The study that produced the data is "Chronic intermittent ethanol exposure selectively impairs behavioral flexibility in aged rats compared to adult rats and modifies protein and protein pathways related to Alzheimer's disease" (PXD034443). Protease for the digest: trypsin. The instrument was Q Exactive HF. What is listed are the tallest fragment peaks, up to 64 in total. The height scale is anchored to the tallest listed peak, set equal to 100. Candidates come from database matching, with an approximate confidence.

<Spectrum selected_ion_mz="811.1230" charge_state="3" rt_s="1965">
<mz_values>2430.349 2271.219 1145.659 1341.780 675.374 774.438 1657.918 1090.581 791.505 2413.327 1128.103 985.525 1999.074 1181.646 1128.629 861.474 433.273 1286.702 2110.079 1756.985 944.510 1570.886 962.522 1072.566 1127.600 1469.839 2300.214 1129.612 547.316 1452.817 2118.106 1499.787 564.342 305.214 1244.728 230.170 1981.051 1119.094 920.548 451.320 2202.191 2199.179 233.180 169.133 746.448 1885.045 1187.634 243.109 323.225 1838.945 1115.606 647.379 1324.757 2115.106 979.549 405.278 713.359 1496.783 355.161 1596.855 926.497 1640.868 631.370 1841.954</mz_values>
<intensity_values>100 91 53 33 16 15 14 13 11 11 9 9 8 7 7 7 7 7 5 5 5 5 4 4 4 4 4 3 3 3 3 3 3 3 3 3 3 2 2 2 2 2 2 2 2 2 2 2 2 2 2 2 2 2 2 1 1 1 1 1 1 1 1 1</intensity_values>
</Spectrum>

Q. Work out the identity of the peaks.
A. 451.320 y1 +K[TMTpro], 791.505 y4 +PSR, 920.548 y5 +E, 1145.659 y7 +PQ, 1244.728 y8 +V, 1341.780 y9 +P, 1469.839 y10 +Q, 1570.886 y11 +T, 1657.918 y12 +S, 1756.985 y13 +V, 1885.045 y14 +Q, 1999.074 y15 +N, 433.273 b1 +[TMTpro]-Q, 547.316 b2 +N, 675.374 b3 +Q, 774.438 b4 +V, 861.474 b5 +S, 962.522 b6 +T, 1090.581 b7 +Q, 1187.634 b8 +P, 1286.702 b9 +V, 1640.868 b12 +PQE, 1981.051 b15 +PSR, 1128.629 y7-NH3, 1324.757 y9-NH3, 1452.817 y10-NH3, 944.510 b6-H2O, 1072.566 b7-H2O, 405.278 a1, 647.379 a3, 746.448 a4, 243.109 NQ internal, 355.161 PQE internal, 305.214 intact tag

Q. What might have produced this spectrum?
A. [TMTpro]-QNQVSTQPVPQEPSRK[TMTpro] [99%]

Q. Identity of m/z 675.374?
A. The peak at m/z 675.374 is assigned to b3, which represents the first 3 residues (QNQ), charge 1+.

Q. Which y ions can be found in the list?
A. y1, y4, y5, y7, y8, y9, y10, y11, y12, y13, y14 and y15.